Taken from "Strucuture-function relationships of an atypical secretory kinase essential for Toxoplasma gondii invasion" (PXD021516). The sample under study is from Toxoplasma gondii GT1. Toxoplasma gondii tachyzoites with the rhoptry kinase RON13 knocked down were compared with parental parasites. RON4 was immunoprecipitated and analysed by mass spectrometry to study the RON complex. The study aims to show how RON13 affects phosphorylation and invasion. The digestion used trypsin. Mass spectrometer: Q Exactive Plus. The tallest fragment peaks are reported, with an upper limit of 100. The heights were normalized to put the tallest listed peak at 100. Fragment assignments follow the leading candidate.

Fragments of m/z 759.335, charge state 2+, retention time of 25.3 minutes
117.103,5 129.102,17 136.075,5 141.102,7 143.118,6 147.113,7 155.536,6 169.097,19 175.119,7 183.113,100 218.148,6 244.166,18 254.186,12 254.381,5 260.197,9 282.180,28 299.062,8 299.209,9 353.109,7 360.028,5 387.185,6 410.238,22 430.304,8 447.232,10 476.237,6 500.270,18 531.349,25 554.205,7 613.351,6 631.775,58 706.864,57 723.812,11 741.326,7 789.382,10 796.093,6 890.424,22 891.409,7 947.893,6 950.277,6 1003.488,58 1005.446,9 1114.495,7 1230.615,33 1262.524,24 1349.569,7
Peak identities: 631.775 [y13++], 1262.524 [y13+], 890.424 [y10+], 169.097 [b2+], 723.812 [y15++], 789.382 [y9+], 447.232 [y5+], 1005.446 [y11+], 175.119 [y1+], 141.102 [a2+], 1349.569 [y14+], 387.185 [GLDT internal]
Interpretation: APSPC(cam)DTGGLDTGGGR
Probability correct: 0.99
Modified residues: carbamidomethylation on C5 | Molecular formula: C59H96N20O25S | Calculated mass: 1516.6576 Da | Protein match: Chorein N-terminal domain-containing protein (TGGT1_291180, S7VY12) | Protein positions: 306-321 | Organism: Toxoplasma gondii | Stretches of unproven order: P4-C5, G8-D11, T12-G15